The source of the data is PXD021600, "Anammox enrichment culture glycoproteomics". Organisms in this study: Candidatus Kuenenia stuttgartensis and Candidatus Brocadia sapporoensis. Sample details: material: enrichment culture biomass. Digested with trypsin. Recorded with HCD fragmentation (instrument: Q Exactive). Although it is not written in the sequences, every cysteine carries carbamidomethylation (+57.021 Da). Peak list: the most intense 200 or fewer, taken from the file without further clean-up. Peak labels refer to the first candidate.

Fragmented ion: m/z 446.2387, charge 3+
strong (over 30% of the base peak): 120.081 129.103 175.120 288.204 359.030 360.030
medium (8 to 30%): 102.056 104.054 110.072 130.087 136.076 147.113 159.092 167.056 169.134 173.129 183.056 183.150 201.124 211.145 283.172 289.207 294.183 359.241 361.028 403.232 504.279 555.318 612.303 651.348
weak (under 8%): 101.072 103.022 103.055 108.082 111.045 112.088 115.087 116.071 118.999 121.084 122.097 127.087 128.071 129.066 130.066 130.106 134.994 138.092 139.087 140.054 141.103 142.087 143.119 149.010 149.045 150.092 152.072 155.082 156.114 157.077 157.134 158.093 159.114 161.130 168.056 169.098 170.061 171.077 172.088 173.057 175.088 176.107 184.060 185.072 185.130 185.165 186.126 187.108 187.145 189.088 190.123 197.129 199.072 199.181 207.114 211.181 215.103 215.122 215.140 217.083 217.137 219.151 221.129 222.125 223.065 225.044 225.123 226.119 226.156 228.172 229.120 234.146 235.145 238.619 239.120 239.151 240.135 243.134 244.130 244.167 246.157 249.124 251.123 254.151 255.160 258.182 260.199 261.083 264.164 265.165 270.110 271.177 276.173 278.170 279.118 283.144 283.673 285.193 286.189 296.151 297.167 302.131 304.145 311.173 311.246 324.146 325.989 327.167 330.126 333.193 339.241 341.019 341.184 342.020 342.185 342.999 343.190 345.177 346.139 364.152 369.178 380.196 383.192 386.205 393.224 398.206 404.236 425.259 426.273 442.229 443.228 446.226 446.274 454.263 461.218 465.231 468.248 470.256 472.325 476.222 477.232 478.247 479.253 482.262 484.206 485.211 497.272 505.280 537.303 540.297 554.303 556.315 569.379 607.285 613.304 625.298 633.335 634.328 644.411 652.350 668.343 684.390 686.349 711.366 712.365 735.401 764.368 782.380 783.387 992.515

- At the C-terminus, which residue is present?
  Arginine, symbol R.

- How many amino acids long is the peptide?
  The peptide has 11 residues.

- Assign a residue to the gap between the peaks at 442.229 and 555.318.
  The gap is 113.089, which matches leucine or isoleucine (L/I), residue mass 113.084.

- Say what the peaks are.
  - imm. M, 104.05
- imm. R-NH3, 112.09
- imm. F, 120.08
- imm. F 13C, 121.08
- y1-NH3, 158.09
- y1, 175.12
- a2, 189.09
- b2-H2O, 199.07
- b2, 217.08
- y4-NH3^2, 244.13
- y2-NH3, 271.18
- y2, 288.20
- y2 13C, 289.21
- b3-H2O, 327.17
- int(KPI), 339.24
- int(DKP), 341.18
- int(PIM), 342.19
- b3, 345.18
- int(FTD-H2O), 346.14
- int(FTD), 364.15
- y3-NH3, 386.21
- y3, 403.23
- y3 13C, 404.24
- b4, 442.23
- int(FTDI), 477.23
- y4, 504.28
- y4 13C, 505.28
- b5-H2O, 537.30
- b5, 555.32
- y5-H2O, 633.34
- y5-NH3, 634.33
- y5, 651.35
- y5 13C, 652.35
- b6-H2O, 668.34

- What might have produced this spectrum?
  TDKPIMFTDIR, 0.99